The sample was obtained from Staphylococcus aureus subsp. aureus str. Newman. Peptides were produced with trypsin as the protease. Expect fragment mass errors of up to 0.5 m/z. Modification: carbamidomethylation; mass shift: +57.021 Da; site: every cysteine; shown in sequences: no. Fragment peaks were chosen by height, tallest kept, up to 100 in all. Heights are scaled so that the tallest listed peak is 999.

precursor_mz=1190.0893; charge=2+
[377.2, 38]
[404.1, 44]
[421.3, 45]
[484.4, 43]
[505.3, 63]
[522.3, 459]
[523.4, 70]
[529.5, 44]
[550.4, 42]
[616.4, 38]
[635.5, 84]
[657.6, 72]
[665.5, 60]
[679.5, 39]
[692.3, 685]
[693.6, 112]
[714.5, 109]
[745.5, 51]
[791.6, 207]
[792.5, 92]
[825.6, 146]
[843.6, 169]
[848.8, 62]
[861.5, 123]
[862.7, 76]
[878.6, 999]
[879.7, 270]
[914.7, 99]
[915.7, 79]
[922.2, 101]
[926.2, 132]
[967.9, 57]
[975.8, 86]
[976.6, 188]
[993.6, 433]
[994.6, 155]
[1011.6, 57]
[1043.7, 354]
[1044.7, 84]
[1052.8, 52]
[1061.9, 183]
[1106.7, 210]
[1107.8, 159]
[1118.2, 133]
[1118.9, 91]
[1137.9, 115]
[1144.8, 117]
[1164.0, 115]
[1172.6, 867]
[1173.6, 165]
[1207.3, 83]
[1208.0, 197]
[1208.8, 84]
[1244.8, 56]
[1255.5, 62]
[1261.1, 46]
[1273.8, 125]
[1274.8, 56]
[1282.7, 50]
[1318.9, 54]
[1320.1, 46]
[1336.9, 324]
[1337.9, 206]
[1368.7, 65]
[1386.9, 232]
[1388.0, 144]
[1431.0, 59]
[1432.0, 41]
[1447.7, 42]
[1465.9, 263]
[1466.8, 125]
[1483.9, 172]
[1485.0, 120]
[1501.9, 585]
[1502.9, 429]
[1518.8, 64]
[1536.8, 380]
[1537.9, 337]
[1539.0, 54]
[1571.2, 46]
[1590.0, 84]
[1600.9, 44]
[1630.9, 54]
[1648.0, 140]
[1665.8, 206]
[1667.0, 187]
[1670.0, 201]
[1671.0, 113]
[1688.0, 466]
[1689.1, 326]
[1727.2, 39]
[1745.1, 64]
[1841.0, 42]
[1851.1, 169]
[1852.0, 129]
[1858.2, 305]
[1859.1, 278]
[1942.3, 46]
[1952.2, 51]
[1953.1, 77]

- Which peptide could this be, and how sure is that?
  GSIGLTGKEAEETLDSVGITCNK
Est. probability: 99%

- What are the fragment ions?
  {"421.3": "y3", "505.3": "y4-17", "522.3": "y4", "523.4": "y4+i", "529.5": "b6", "635.5": "y5", "692.3": "y6", "714.5": "b8", "791.6": "y7", "792.5": "y7+i", "825.6": "b9-18", "843.6": "b9", "861.5": "y8-17", "862.7": "y8-17+i", "878.6": "y8", "879.7": "y8+i", "914.7": "b10", "926.2": "y17^2", "976.6": "y9-17 or y18^2", "993.6": "y9", "994.6": "y9+i", "1043.7": "b11", "1044.7": "b11+i", "1052.8": "y20-18^2", "1061.9": "y20^2", "1106.7": "y10", "1107.8": "y10+i", "1118.2": "y21^2", "1172.6": "b12", "1173.6": "b12+i", "1273.8": "b13", "1274.8": "b13+i", "1318.9": "y12-18", "1336.9": "y12", "1337.9": "y12+i", "1368.7": "b14-18", "1386.9": "b14", "1388.0": "b14+i", "1465.9": "y13", "1466.8": "y13+i", "1483.9": "b15-18", "1485.0": "b15-18+i", "1501.9": "b15", "1502.9": "b15+i", "1518.8": "y14-18", "1536.8": "y14", "1537.9": "y14+i", "1665.8": "y15", "1667.0": "y15+i", "1670.0": "b17-18", "1671.0": "b17-18+i", "1688.0": "b17", "1689.1": "b17+i", "1745.1": "b18", "1841.0": "b19-17", "1851.1": "y17", "1852.0": "y17+i", "1858.2": "b19", "1859.1": "b19+i"}

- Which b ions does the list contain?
  b6, b8, b9, b10, b11, b12, b13, b14, b15, b17, b18 and b19.

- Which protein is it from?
  Serine hydroxymethyltransferase (glyA, A6QIV7), residues 319 to 341.